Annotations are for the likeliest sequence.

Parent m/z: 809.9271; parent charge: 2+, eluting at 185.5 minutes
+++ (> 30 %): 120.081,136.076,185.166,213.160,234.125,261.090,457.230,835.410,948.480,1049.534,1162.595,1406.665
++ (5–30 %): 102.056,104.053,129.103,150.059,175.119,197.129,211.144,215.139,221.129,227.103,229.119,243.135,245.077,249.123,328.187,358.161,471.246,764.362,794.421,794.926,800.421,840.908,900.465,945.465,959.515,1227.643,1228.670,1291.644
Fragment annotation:
150.059  y1 +M
764.362  y6
835.410  y7 +A
948.480  y8 +L
1049.534  y9 +T
1162.595  y10 +L
1291.644  y11 +E
1406.665  y12 +D
213.160  b2 +VL
328.187  b3 +D
457.230  b4 +E
1227.643  b11
261.090  y2-H2O
185.166  a2
197.129  int(LT-H2O)
215.139  int(LT)
229.119  int(LD)
243.135  int(EL)
245.077  int(DE)
358.161  int(LDE)
471.246  int(LDEL)
102.056  E immonium
104.053  M immonium
Top hit: VLDELTLARTDLEM (99%)
Modifications: none; Elemental formula: C69H119N17O25S; Intensity explained: 66%; Measured neutral mass: 1617.840 Da; Order not fixed by the main ion series: V1-L2, R9-D11, L12-E13

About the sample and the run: Biological source: Homo sapiens. Sample details: material: colorectal tissue, microdissected cells (FFPE); clinical group: adenoma. The spectra were recorded with HCD fragmentation.